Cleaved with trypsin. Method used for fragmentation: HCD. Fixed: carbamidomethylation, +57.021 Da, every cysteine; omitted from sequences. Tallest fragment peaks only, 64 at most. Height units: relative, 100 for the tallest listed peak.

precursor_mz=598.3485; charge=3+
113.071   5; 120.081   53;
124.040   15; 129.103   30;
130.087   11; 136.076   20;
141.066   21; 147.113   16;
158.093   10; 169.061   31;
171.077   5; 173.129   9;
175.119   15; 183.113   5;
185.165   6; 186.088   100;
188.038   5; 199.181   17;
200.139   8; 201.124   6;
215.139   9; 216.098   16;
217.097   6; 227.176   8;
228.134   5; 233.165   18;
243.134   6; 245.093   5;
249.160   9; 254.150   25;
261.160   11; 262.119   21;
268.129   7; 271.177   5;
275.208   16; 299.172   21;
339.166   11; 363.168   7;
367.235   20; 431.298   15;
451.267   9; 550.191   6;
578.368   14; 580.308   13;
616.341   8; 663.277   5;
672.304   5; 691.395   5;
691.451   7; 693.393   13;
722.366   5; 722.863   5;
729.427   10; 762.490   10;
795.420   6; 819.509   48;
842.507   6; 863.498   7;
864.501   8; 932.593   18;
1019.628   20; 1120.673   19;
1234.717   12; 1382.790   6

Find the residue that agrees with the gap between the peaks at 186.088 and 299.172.
A residue mass of 113.084, that of leucine or isoleucine (L/I), matches the observed gap of 113.084.

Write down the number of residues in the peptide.
Number of residues: 17.

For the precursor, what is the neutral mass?
Take the m/z, subtract 1.00728, multiply what remains by 3, and you get 1792.024 Da.

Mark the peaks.
y1 at 147.113, y2 at 275.208, y4 at 431.298, y5 at 578.368, y6 at 691.451, y7 at 762.490, y8 at 819.509, y9 at 932.593, y10 at 1019.628, y11 at 1120.673, y12 at 1234.717, y13 2+ at 691.395, b2 at 186.088, b3 at 299.172, y1-H2O at 129.103, y1-NH3 at 130.087, b2-NH3 at 169.061, a2 at 158.093, a3 at 271.177, internal SL-CO at 173.129, internal SL-H2O at 183.113, internal II-CO at 199.181, internal NI-CO at 200.139, internal SL at 201.124, internal NT at 216.098, internal II at 227.176, internal NI at 228.134, internal IF-CO at 233.165, internal IF at 261.160, internal FN at 262.119, internal FNT at 363.168, F immonium at 120.081

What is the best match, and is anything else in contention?
1. ANIIFNTSLGAIFGVKK, confident, 99%